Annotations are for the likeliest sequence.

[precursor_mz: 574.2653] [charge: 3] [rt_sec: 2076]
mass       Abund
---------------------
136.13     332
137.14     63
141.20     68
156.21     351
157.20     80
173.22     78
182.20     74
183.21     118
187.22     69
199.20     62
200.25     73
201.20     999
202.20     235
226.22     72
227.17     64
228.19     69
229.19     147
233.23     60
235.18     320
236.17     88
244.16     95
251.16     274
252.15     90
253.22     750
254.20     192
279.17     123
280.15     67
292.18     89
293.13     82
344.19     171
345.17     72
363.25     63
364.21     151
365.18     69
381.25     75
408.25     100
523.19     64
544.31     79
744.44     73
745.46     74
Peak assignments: y1 +H = 156.21, y2 +P = 253.22, y3 +Q = 381.25, y4 +Y = 544.31, y6 +SL = 744.44, b2 +DI = 229.19, b3 +D = 344.19, y2-H2O = 235.18, y3-H2O = 363.25, y3-NH3 = 364.21, a2 = 201.20, Imm-Y = 136.13
Putative peptide: DIDYENVQSLYQPH (confidence 0.99)
Molecular formula: C76H109N19O27; Monoisotopic mass: 1719.7740 Da; Precursor error: +0.0 ppm; Share of listed intensity explained: 57%; Source protein: Hexamerin 110 (Hex110, A0A7M6UMR7); Organism: Apis mellifera; Precursor neutral mass: 1719.774 Da; Specificity: one end was not made by the enzyme; Stretches of unproven order: D1-I2, Y4-Q8, S9-L10

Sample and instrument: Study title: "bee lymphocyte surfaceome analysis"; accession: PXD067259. Species sampled: Apis mellifera. Sample conditions: material: hemocytes; extract: cell-surface tryptic shaving peptides. Protease: trypsin. The measurements used Orbitrap Exploris 240 as the mass spectrometer and HCD for fragmentation. Low-resolution MS/MS; allow 0.5 m/z on fragment masses.